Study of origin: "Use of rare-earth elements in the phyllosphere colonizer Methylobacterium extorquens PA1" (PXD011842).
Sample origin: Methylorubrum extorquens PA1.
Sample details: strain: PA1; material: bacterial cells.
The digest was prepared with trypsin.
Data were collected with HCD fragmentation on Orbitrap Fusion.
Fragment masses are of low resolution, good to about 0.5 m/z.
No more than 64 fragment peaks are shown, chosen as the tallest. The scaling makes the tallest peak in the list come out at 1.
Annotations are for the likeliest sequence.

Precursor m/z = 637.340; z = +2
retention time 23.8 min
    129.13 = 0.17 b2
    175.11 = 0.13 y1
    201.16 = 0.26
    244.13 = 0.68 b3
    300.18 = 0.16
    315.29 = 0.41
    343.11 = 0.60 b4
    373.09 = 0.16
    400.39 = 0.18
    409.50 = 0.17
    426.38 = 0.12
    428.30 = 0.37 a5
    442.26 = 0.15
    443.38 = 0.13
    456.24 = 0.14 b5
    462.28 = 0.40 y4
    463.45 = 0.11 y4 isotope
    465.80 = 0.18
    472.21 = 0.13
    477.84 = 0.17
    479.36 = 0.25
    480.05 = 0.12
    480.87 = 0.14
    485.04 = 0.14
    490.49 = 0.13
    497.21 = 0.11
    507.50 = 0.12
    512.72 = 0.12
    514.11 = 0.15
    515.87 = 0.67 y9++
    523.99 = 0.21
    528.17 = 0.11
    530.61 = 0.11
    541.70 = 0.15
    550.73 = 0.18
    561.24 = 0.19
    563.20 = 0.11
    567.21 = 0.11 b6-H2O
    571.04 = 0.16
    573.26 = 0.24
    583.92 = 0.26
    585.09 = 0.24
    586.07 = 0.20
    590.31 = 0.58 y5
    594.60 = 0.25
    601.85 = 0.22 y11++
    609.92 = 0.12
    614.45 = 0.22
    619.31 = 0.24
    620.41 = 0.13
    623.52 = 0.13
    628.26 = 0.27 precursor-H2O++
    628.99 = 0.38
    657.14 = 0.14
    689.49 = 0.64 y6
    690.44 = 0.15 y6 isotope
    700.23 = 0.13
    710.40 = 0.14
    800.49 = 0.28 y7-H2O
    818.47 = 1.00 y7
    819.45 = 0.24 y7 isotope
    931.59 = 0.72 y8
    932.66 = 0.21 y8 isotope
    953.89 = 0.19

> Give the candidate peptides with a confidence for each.
AGDVIEVKEASR (confidence 99%)